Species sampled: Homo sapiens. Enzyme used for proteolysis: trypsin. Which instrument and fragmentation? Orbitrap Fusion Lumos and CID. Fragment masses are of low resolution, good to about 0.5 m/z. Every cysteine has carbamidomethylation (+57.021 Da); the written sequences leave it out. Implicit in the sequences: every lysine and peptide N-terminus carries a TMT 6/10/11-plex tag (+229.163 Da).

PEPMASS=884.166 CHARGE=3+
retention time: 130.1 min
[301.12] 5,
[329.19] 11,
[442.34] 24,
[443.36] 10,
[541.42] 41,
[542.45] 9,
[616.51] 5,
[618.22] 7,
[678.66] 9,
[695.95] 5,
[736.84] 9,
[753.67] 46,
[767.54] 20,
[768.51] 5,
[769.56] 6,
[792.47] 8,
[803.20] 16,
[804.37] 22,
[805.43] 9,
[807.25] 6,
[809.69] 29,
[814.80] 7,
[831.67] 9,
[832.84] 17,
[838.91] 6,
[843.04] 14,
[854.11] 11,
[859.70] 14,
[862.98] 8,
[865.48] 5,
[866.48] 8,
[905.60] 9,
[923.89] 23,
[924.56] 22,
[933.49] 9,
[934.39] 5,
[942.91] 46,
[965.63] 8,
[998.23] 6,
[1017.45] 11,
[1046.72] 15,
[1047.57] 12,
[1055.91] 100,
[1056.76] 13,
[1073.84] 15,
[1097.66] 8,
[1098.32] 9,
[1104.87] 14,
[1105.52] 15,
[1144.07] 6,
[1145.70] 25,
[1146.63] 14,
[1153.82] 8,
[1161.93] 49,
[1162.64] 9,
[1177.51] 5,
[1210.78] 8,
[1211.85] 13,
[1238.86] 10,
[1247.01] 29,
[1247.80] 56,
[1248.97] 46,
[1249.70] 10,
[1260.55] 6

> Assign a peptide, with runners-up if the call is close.
1. VLVPEHEKDVLEWIACVR (confidence 99%)

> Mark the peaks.
y6 (804.37), y7 +E (933.49), y9 +VL (1145.70), y10 +D (1260.55), y11^2 +K (809.69), y13^2 +HE (942.91), y15^2 +PE (1055.91), y16^2 +V (1105.52), y17^2 +L (1161.93), b1 +V (329.19), b2 +L (442.34), b3 +V (541.42), b5 +PE (767.54), b8^2 +HEK (695.95), b9^2 +D (753.67), b10^2 +V (803.20), b11^2 +L (859.70), b13^2 +EW (1017.45), b13^3 (678.66), b14^2 +I (1073.84), b17^2 +ACV (1238.86), y14-H2O^2 (998.23), y8 or y15-H2O^2 (1046.72), b3 13C (542.45), b5 13C (768.51), y6 13C (805.43), y7 13C (934.39), y9 13C (1146.63)

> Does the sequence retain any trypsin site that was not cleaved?
The missed-cleavage count is 1, with no cut after K8.